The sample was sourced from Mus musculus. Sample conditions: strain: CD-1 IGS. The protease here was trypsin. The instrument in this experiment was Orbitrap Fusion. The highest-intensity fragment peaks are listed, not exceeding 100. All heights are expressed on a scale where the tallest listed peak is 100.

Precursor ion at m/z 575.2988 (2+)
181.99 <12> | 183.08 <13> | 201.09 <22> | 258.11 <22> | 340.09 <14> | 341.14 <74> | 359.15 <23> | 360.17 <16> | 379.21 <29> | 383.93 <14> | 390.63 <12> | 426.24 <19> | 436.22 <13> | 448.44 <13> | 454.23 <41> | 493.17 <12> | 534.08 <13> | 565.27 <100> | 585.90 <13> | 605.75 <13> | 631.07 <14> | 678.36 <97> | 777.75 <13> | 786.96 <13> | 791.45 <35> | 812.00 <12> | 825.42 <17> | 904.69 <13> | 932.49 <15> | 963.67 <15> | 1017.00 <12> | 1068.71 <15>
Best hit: (+27.99)-TAGTLLGEGFR (high, 90%)
Modifications: formylation on the N-terminus | Backbone bonds with an ion: 6 of 10 | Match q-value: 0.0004 | Organism: Mus musculus | Precursor neutral mass: 1148.583 Da | Stretches of unproven order: T1-A2, G7-E8, G9-R11
Interpreted peaks: y3 (379.21); y5 (565.27); y6 (678.36); y7 (791.45); b2 (201.09); b3 (258.11); b4 (359.15); y9-NH3 (932.49); b2-H2O (183.08); b4-H2O (341.14); b5-H2O (454.23)